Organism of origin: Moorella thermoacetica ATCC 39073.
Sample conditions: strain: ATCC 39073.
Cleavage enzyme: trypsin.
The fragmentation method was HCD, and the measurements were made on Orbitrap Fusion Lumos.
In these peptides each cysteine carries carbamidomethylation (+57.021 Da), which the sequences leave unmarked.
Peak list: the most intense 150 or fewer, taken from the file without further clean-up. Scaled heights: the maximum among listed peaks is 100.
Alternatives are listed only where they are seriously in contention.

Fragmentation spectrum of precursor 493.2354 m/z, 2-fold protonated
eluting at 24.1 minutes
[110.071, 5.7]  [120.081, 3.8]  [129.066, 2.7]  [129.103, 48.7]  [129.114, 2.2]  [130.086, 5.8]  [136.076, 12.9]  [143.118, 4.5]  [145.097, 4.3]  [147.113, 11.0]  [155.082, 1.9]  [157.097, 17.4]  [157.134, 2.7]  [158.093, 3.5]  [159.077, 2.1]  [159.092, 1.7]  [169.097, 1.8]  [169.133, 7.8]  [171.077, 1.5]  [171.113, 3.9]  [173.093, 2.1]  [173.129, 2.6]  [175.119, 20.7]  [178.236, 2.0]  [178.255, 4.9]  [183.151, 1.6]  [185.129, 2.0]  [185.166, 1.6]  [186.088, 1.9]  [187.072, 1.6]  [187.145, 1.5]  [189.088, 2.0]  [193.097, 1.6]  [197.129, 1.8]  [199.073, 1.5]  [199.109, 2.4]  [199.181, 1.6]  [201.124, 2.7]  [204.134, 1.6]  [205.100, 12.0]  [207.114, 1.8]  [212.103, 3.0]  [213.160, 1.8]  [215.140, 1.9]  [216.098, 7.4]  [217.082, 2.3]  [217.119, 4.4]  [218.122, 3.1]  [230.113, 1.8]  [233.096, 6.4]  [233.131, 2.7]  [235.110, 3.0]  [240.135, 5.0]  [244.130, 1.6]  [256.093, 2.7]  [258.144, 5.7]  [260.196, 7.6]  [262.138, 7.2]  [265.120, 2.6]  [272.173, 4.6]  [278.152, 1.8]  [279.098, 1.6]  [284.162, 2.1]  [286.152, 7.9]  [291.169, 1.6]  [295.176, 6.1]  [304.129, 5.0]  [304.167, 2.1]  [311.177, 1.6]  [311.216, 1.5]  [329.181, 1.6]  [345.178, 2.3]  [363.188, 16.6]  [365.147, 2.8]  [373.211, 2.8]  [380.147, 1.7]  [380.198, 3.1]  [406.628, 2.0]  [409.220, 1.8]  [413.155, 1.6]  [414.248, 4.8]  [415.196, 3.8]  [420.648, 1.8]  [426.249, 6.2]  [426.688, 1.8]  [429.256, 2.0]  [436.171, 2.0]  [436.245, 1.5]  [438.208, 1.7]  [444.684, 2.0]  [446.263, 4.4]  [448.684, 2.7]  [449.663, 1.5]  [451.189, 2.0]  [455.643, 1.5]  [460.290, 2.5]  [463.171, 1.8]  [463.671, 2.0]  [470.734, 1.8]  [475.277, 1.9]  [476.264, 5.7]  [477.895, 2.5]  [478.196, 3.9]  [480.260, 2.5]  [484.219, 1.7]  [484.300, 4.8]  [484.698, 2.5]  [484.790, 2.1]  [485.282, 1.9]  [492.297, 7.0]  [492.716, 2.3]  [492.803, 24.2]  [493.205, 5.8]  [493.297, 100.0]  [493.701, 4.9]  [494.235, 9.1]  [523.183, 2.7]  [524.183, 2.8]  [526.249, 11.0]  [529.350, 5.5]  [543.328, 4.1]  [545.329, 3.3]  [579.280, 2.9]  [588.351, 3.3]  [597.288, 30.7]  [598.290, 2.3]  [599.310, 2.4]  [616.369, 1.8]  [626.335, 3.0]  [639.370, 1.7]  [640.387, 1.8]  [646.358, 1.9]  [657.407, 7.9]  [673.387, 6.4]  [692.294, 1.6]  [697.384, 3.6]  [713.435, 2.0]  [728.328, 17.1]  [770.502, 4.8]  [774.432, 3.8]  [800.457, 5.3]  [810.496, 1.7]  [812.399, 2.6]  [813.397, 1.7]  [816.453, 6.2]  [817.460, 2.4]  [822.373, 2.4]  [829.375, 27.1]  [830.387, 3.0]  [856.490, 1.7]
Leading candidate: GVTMAYTDK [99%]
Formula: C42H68N10O15S
Calculated monoisotopic mass: 984.4586 Da
Intensity explained: 35%
Cleavages seen: 7 of 8
Neutral mass: 984.456 Da
Fragment annotation:
- 129.103: a2
- 130.086: y1-NH3
- 136.076: immonium Y
- 147.113: y1
- 157.097: b2
- 173.129: internal-VT-CO
- 189.088: internal-TD-CO
- 199.073: internal-TD-H2O
- 201.124: internal-VT
- 205.100: internal-TM-CO
- 207.114: internal-AY-CO
- 217.082: internal-TD
- 233.096: internal-TM
- 235.110: internal-AY
- 240.135: b3-H2O
- 244.130: y2-H2O
- 258.144: b3
- 262.138: y2
- 265.120: internal-YT
- 345.178: y3-H2O
- 363.188: y3
- 380.147: internal-YTD
- 415.196: y7++
- 526.249: y4
- 579.280: y5-H2O
- 597.288: y5
- 598.290: y5 iso1
- 728.328: y6
- 829.375: y7